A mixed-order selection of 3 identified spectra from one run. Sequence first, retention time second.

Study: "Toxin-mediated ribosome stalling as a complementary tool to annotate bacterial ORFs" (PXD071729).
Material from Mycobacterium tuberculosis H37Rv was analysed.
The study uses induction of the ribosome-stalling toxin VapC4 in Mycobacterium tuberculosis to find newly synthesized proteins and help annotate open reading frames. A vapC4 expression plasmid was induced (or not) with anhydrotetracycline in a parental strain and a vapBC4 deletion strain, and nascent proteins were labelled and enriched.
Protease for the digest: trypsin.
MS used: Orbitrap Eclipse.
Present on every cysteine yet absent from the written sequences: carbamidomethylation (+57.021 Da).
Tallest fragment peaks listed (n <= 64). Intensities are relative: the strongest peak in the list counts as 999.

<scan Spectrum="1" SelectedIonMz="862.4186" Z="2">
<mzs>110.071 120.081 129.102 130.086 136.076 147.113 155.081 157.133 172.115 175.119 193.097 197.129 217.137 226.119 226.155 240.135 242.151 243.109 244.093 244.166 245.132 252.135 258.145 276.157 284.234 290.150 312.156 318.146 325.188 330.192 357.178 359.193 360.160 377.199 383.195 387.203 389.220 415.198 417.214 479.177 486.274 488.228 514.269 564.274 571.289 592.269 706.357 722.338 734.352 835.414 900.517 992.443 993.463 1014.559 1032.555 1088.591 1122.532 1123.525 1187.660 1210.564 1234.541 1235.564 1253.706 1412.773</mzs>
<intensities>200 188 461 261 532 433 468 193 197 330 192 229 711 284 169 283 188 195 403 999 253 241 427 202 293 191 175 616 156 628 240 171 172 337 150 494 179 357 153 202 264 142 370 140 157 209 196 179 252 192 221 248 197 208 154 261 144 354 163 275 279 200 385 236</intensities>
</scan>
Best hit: PPGYVGYEEGGQLTEK (prob. 0.90)
Ions assigned:
- 129.10: y1-18
- 130.09: y1-17
- 136.08: imm. Y
- 147.11: y1
- 243.11: internal-GGQ
- 244.09: internal-EGG
- 252.14: b3
- 258.15: y2-18
- 276.16: y2
- 318.15: internal-PGY
- 359.19: y3-18
- 377.20: y3
- 387.20: a4
- 415.20: b4
- 417.21: internal-PGYV
- 479.18: internal-GYEE
- 486.27: a5
- 514.27: b5
- 571.29: b6
- 706.36: a7
- 734.35: b7
- 992.44: b9
- 1210.56: y11
- 1234.54: b12
RT: 104.7 min

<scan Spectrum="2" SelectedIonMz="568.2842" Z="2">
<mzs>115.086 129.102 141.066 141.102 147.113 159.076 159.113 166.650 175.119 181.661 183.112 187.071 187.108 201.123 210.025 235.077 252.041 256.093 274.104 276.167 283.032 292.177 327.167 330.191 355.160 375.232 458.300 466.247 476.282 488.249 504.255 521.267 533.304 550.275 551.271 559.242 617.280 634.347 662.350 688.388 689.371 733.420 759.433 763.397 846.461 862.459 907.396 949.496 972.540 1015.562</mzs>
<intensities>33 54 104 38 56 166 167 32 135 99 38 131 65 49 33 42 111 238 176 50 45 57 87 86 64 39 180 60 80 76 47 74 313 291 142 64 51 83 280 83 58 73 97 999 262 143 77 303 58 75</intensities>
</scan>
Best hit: GESVTEGTVTR (prob. 0.99)
Ions assigned:
- 159.08: a2
- 159.11: internal-SV-28
- 175.12: y1
- 183.11: internal-VT-18
- 187.07: b2
- 187.11: internal-SV
- 201.12: internal-VT
- 256.09: b3-18
- 274.10: b3
- 276.17: y2
- 355.16: b4-18
- 375.23: y3
- 466.25: y9-18^2
- 476.28: y4
- 533.30: y5
- 662.35: y6
- 763.40: y7
- 862.46: y8
- 949.50: y9
RT: 32.4 min

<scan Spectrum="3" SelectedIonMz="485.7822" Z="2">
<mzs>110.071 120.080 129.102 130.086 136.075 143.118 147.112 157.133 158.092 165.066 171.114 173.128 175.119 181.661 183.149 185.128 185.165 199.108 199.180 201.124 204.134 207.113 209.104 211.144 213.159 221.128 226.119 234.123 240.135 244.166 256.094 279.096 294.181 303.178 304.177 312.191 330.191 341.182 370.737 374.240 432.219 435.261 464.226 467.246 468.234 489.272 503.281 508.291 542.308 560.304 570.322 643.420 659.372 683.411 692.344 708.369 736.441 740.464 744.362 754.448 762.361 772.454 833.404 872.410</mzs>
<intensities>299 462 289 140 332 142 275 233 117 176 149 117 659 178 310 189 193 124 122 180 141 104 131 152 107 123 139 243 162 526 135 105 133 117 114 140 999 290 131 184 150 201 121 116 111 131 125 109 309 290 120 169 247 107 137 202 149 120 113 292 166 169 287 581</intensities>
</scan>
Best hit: TPLVAN[Deamidated]GLGK (prob. 0.99)
Ions assigned:
- 129.10: y1-18
- 130.09: y1-17
- 147.11: y1
- 171.11: a2
- 199.11: b2
- 204.13: y2
- 294.18: b3-18
- 312.19: b3
- 330.19: y7^2
- 374.24: y4
- 435.26: y9^2
- 489.27: y5
- 560.30: y6
- 659.37: y7
- 772.45: y8
RT: 79.1 min